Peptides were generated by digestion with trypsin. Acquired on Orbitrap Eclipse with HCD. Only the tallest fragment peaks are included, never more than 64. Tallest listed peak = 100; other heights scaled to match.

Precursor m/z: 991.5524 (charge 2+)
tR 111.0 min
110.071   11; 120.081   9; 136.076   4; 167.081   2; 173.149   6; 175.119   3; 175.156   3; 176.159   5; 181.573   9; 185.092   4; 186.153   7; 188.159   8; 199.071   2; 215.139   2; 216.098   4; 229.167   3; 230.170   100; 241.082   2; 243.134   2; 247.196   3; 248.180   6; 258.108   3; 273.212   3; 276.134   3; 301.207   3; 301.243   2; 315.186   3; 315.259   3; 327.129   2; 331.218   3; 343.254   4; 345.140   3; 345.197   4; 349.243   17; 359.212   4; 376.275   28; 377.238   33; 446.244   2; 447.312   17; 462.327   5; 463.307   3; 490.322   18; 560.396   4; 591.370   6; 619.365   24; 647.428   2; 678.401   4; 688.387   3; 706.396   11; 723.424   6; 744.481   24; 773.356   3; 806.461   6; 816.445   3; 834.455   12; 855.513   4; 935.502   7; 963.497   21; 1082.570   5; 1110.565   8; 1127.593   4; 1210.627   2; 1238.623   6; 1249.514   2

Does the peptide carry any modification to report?
Yes. What should be reported: a TMT 6/10/11-plex tag on the N-terminus and a TMT 6/10/11-plex tag on K13.

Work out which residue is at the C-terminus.
Lysine, i.e. K.

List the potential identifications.
[+229.1629]-FLESQEFQPSIAK[+229.1629]
Confidence in the match: very strong, 99%

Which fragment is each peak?
376.275: y1
447.312: y2
560.396: y3
647.428: y4
744.481: y5
377.238: b1
490.322: b2
619.365: b3
706.396: b4
834.455: b5
963.497: b6
1110.565: b7
1238.623: b8
855.513: y6-NH3
688.387: b4-H2O
816.445: b5-H2O
349.243: a1
462.327: a2
591.370: a3
678.401: a4
806.461: a5
935.502: a6
1082.570: a7
1210.627: a8
167.081: internal PS-H2O
185.092: internal PS
215.139: internal LE-CO
216.098: internal SQ
243.134: internal LE
258.108: internal QE
276.134: internal FQ
327.129: internal ESQ-H2O
345.140: internal ESQ
120.081: imm F
230.170: tag ion

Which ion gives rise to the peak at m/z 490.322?
The signal at m/z 490.322 corresponds to b2, namely the first 2 residues (FL), charge 1+.

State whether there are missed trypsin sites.
Zero missed sites.